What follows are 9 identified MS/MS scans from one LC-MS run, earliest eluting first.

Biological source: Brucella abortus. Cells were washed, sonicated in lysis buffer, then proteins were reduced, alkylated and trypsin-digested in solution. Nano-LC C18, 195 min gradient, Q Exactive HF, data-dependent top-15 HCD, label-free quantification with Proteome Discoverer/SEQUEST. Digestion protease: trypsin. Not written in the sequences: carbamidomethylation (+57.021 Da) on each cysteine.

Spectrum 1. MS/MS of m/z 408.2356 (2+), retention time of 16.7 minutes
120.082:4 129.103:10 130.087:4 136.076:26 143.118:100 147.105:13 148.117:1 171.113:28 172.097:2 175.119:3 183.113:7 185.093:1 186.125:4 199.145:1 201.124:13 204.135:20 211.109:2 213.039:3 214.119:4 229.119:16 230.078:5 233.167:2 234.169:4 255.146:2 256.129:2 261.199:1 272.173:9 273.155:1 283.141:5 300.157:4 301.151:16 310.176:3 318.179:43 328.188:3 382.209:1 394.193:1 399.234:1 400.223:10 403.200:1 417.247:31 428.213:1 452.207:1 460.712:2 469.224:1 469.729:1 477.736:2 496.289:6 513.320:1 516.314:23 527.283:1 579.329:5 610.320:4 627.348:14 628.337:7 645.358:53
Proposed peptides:
- AVEVVNGK, 0.99
Theoretical neutral mass: 814.4549 Da
Matched intensity: 77%
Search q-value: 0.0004
Precursor neutral mass: 814.457 Da
Assigned peaks:
120.082 4 none
129.103 10 y1-H2O
130.087 4 y1-NH3
136.076 26 none
143.118 100 a2
147.105 13 none
148.117 1 none
171.113 28 b2
172.097 2 none
175.119 3 none
183.113 7 none
185.093 1 none
186.125 4 y2-H2O
199.145 1 internal VV
201.124 13 internal VE-CO
204.135 20 y2
211.109 2 internal VE-H2O
213.039 3 none
214.119 4 internal VN
229.119 16 internal VE
230.078 5 none
233.167 2 none
234.169 4 none
255.146 2 none
256.129 2 none
261.199 1 none
272.173 9 none
273.155 1 none
283.141 5 none
300.157 4 b3
301.151 16 y3-NH3
310.176 3 internal VEV-H2O
318.179 43 y3
328.188 3 internal VEV
382.209 1 none
394.193 1 none
399.234 1 precursor-H2O++
400.223 10 y4-NH3
403.200 1 none
417.247 31 y4
428.213 1 none
452.207 1 none
460.712 2 none
469.224 1 none
469.729 1 none
477.736 2 none
496.289 6 none
513.320 1 none
516.314 23 y5
527.283 1 none
579.329 5 none
610.320 4 none
627.348 14 y6-H2O
628.337 7 y6-NH3
645.358 53 y6

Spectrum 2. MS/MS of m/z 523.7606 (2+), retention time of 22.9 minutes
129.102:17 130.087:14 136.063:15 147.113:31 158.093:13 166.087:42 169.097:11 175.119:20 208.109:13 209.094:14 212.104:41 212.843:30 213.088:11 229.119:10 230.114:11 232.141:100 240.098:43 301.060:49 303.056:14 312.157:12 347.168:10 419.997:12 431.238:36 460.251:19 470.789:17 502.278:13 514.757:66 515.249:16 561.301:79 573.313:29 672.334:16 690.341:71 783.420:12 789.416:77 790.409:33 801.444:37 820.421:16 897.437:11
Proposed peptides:
- QEVETLDGR, 0.99
Theoretical neutral mass: 1045.5040 Da
Matched intensity: 51%
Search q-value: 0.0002
Precursor neutral mass: 1045.507 Da
Assigned peaks:
129.102 17 none
130.087 14 none
136.063 15 none
147.113 31 none
158.093 13 y1-NH3
166.087 42 none
169.097 11 none
175.119 20 y1
208.109 13 none
209.094 14 none
212.104 41 none
212.843 30 none
213.088 11 none
229.119 10 internal EV
230.114 11 a2
232.141 100 y2
240.098 43 b2-H2O
301.060 49 none
303.056 14 none
312.157 12 none
347.168 10 y3
419.997 12 none
431.238 36 none
460.251 19 y4
470.789 17 none
502.278 13 none
514.757 66 precursor-H2O++
515.249 16 precursor-NH3++
561.301 79 y5
573.313 29 none
672.334 16 y6-H2O
690.341 71 y6
783.420 12 none
789.416 77 y7
790.409 33 none
801.444 37 none
820.421 16 none
897.437 11 none

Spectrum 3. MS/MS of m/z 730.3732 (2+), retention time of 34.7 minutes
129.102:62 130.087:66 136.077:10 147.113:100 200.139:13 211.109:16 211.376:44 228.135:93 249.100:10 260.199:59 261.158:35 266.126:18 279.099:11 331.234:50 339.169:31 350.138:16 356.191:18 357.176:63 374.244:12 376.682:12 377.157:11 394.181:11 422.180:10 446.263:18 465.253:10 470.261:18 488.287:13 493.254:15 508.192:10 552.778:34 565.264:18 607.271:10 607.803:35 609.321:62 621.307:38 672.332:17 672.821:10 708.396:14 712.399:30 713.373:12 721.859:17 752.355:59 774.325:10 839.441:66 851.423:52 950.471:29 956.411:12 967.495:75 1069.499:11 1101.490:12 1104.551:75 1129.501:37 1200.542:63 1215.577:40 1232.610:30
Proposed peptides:
- VQQHQMVYDALK, 0.99
Theoretical neutral mass: 1458.7289 Da
Matched intensity: 80%
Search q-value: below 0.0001
Precursor neutral mass: 1458.732 Da
Assigned peaks:
129.102 62 y1-H2O
130.087 66 y1-NH3
136.077 10 Imm-Y
147.113 100 y1
200.139 13 a2
211.109 16 b2-NH3
211.376 44 none
228.135 93 b2
249.100 10 none
260.199 59 y2
261.158 35 none
266.126 18 internal QH
279.099 11 internal YD
331.234 50 y3
339.169 31 b3-NH3
350.138 16 internal YDA
356.191 18 b3
357.176 63 none
374.244 12 none
376.682 12 b6++
377.157 11 none
394.181 11 internal MVY
422.180 10 none
446.263 18 y4
465.253 10 none
470.261 18 none
488.287 13 none
493.254 15 b4
508.192 10 none
552.778 34 y9++
565.264 18 b9++
607.271 10 none
607.803 35 y10-H2O++
609.321 62 y5
621.307 38 b5
672.332 17 y11-NH3++
672.821 10 none
708.396 14 y6
712.399 30 none
713.373 12 none
721.859 17 precursor-NH3++
752.355 59 b6
774.325 10 none
839.441 66 y7
851.423 52 b7
950.471 29 y8-NH3
956.411 12 none
967.495 75 y8
1069.499 11 none
1101.490 12 none
1104.551 75 y9
1129.501 37 b9
1200.542 63 b10
1215.577 40 y10-NH3
1232.610 30 y10

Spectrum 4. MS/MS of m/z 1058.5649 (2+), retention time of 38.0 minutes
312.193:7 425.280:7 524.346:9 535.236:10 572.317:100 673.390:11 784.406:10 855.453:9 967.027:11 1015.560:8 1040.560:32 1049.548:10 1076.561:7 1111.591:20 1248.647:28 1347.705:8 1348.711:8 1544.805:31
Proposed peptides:
- SPGIETLAVHAGAKPDPATGAR, 0.90
Theoretical neutral mass: 2115.1073 Da
Matched intensity: 78%
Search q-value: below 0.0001
Precursor neutral mass: 2115.115 Da
Assigned peaks:
312.193 7 none
425.280 7 none
524.346 9 none
535.236 10 none
572.317 100 y6
673.390 11 none
784.406 10 y8
855.453 9 none
967.027 11 none
1015.560 8 none
1040.560 32 y11
1049.548 10 precursor-H2O++
1076.561 7 b11
1111.591 20 y12
1248.647 28 y13
1347.705 8 y14
1348.711 8 y14 M+1
1544.805 31 b16

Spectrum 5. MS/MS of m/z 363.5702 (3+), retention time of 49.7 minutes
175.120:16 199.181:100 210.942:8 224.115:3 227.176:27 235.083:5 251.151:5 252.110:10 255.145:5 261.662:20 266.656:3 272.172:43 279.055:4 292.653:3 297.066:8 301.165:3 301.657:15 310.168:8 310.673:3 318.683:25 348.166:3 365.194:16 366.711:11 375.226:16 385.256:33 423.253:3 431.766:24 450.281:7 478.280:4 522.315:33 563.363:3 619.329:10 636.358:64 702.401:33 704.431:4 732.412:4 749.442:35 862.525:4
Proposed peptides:
- LILLNHLPR, 0.99
Theoretical neutral mass: 1087.6866 Da
Matched intensity: 84%
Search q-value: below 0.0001
Precursor neutral mass: 1087.689 Da
Assigned peaks:
175.120 16 y1
199.181 100 a2
210.942 8 none
224.115 3 internal NH-CO
227.176 27 b2
235.083 5 none
251.151 5 internal HL
252.110 10 internal NH
255.145 5 y2-NH3
261.662 20 y4++
266.656 3 none
272.172 43 y2
279.055 4 none
292.653 3 none
297.066 8 none
301.165 3 none
301.657 15 none
310.168 8 y5-NH3++
310.673 3 none
318.683 25 y5++
348.166 3 none
365.194 16 internal LNH
366.711 11 y6-NH3++
375.226 16 y6++
385.256 33 y3
423.253 3 y7-NH3++
431.766 24 y7++
450.281 7 none
478.280 4 internal LLNH
522.315 33 y4
563.363 3 none
619.329 10 y5-NH3
636.358 64 y5
702.401 33 none
704.431 4 none
732.412 4 y6-NH3
749.442 35 y6
862.525 4 y7

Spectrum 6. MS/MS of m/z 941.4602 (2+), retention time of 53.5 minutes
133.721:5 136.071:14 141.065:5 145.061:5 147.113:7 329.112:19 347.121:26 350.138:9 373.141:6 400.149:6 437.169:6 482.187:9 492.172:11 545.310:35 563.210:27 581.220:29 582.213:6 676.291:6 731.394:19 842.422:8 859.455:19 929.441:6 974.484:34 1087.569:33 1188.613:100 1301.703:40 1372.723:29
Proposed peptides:
- SGSDYAITLDQGEGEVLK, 0.99
Theoretical neutral mass: 1880.9004 Da
Matched intensity: 82%
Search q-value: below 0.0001
Precursor neutral mass: 1880.906 Da
Assigned peaks:
133.721 5 none
136.071 14 none
141.065 5 none
145.061 5 b2
147.113 7 y1
329.112 19 b4-H2O
347.121 26 b4
350.138 9 internal DYA
373.141 6 none
400.149 6 none
437.169 6 internal SDYA
482.187 9 none
492.172 11 b5-H2O
545.310 35 none
563.210 27 b6-H2O
581.220 29 b6
582.213 6 none
676.291 6 b7-H2O
731.394 19 y7
842.422 8 y8-NH3
859.455 19 y8
929.441 6 none
974.484 34 y9
1087.569 33 y10
1188.613 100 y11
1301.703 40 y12
1372.723 29 y13

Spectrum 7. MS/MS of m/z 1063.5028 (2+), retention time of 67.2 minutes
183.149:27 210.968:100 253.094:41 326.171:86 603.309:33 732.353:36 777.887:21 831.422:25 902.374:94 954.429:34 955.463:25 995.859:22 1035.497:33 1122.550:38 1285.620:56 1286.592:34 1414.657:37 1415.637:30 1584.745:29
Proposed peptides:
- DTPLDGLEYSGFVEGNDIGK, 0.90
Theoretical neutral mass: 2124.9851 Da
Matched intensity: 50%
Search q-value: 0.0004
Precursor neutral mass: 2124.991 Da
Assigned peaks:
183.149 27 none
210.968 100 none
253.094 41 none
326.171 86 internal PLD
603.309 33 y6
732.353 36 y7
777.887 21 none
831.422 25 y8
902.374 94 none
954.429 34 none
955.463 25 y18++
995.859 22 none
1035.497 33 y10
1122.550 38 y11
1285.620 56 y12
1286.592 34 none
1414.657 37 y13
1415.637 30 none
1584.745 29 y15

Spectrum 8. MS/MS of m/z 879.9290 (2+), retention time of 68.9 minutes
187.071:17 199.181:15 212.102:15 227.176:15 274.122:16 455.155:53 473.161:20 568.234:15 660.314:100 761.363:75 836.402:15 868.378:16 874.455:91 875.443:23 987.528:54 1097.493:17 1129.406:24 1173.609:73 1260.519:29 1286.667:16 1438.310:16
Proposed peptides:
- DGGDGAIWLLTGPNMGGK, 0.90
Theoretical neutral mass: 1757.8407 Da
Matched intensity: 73%
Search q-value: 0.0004
Precursor neutral mass: 1757.843 Da
Assigned peaks:
187.071 17 none
199.181 15 internal LL-CO
212.102 15 internal PN
227.176 15 internal LL
274.122 16 none
455.155 53 b6-H2O
473.161 20 b6
568.234 15 b7-H2O
660.314 100 y7
761.363 75 y8
836.402 15 none
868.378 16 none
874.455 91 y9
875.443 23 none
987.528 54 y10
1097.493 17 none
1129.406 24 none
1173.609 73 y11
1260.519 29 none
1286.667 16 none
1438.310 16 none

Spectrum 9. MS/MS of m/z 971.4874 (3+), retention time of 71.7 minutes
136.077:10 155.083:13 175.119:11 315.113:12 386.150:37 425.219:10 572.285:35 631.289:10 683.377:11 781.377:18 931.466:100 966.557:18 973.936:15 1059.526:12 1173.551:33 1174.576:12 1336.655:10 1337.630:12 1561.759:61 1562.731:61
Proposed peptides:
- IADGLNLVGLPCGAPGAYNQPYVFYSR, 0.90
Theoretical neutral mass: 2911.4327 Da
Matched intensity: 79%
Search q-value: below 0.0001
Precursor neutral mass: 2911.440 Da
Assigned peaks:
136.077 10 Imm-Y
155.083 13 internal PG
175.119 11 y1
315.113 12 internal PCG
386.150 37 internal PCGA
425.219 10 y3
572.285 35 y4
631.289 10 none
683.377 11 none
781.377 18 y13++
931.466 100 y7
966.557 18 b10
973.936 15 y17++
1059.526 12 y8
1173.551 33 y9
1174.576 12 none
1336.655 10 y10
1337.630 12 none
1561.759 61 y13
1562.731 61 none